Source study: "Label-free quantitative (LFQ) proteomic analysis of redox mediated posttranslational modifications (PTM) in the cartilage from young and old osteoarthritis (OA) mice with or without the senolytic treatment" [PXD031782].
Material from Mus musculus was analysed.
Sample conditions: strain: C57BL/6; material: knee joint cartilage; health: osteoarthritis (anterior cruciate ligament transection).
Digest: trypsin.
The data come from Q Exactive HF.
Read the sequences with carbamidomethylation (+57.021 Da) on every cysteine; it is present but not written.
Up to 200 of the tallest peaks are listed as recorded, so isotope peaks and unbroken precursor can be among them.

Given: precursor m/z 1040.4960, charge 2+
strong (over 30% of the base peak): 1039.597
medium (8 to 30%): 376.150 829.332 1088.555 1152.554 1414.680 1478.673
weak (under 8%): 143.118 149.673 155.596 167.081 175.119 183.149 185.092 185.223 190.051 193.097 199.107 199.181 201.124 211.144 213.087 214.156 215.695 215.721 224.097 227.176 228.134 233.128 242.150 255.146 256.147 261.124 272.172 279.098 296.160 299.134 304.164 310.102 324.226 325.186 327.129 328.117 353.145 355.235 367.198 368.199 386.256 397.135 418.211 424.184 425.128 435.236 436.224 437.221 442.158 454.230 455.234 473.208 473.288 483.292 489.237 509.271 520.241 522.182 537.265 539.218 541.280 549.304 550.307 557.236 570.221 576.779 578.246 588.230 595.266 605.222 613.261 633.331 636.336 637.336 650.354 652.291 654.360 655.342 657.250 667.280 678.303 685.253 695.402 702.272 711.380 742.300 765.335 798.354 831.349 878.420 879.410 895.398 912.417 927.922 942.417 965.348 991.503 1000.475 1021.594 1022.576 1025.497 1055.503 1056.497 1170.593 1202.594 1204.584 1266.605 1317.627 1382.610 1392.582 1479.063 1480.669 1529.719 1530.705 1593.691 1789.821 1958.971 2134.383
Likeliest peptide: IIPYDPDNPLISM[+15.9949]CPYR (confidence 0.98)
Formula: C93H142N22O28S2
Precursor mass error: -1.5 ppm
Share of listed intensity explained: 49%
Cleavages seen: 13 of 16
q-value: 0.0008
Protein: Decorin (Dcn, P28654)
Protein's organism: Mus musculus
Termini: one end was not made by the enzyme
Labelled peaks:
mz,ion
175.119,y1
199.181,a2
227.176,b2
324.226,b3
325.186,NPL internal
327.129,PDN internal
328.117,DPD internal
376.150,PYD internal
418.211,y3-NH3
424.184,PDNP internal
435.236,y3
442.158,DPDN internal
489.237,IPYD internal
537.265,PDNPL internal
576.779,y9 2+
578.246,y4-NH3
588.230,PYDPD internal
595.266,y4
650.354,PDNPLI internal
678.303,y5-CH4SO
702.272,PYDPDN internal
742.300,y5
765.335,y6-CH4SO
829.332,y6
878.420,y7-CH4SO
942.417,y7
991.503,y8-CH4SO
1025.497,b9
1055.503,y8
1088.555,y9-CH4SO
1152.554,y9
1202.594,y10-CH4SO
1266.605,y10
1317.627,y11-CH4SO
1414.680,y12-CH4SO
1478.673,y12
1593.691,y13
1789.821,y15-CH4SO